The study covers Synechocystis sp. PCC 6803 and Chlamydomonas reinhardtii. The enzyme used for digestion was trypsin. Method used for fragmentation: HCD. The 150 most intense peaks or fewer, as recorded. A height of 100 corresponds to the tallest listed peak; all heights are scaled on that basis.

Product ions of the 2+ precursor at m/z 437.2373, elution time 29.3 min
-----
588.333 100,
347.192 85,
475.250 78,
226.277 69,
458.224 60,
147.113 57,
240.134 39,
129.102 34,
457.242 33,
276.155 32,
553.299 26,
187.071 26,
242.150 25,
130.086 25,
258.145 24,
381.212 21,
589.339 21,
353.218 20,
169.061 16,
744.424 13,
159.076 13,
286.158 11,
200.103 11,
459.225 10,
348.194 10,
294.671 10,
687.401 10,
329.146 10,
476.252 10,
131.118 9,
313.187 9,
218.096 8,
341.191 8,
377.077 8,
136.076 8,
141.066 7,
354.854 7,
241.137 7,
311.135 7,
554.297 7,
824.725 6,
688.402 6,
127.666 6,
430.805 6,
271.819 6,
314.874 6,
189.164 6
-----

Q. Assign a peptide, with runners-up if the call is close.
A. EGVLQAEK (firm)

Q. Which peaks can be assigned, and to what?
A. 147.113 (y1) | 276.155 (y2) | 347.192 (y3) | 475.250 (y4) | 588.333 (y5) | 294.671 (y5^2) | 687.401 (y6) | 744.424 (y7) | 187.071 (b2) | 129.102 (y1-H2O) | 130.086 (y1-NH3) | 457.242 (y4-H2O) | 458.224 (y4-NH3) | 286.158 (y5-NH3^2) | 169.061 (b2-H2O) | 381.212 (b4-H2O) | 159.076 (a2) | 258.145 (a3) | 200.103 (int. QA) | 242.150 (int. LQ) | 311.135 (int. QAE-H2O) | 313.187 (int. LQA) | 329.146 (int. QAE) | 348.194 (y3+i) | 459.225 (y4-NH3+i) | 476.252 (y4+i) | 589.339 (y5+i) | 688.402 (y6+i)

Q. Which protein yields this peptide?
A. Plectin/eS10 N-terminal domain-containing protein (CHLRE_09g411100v5, A8J4Q3, Chlamydomonas reinhardtii), residues 18 to 25.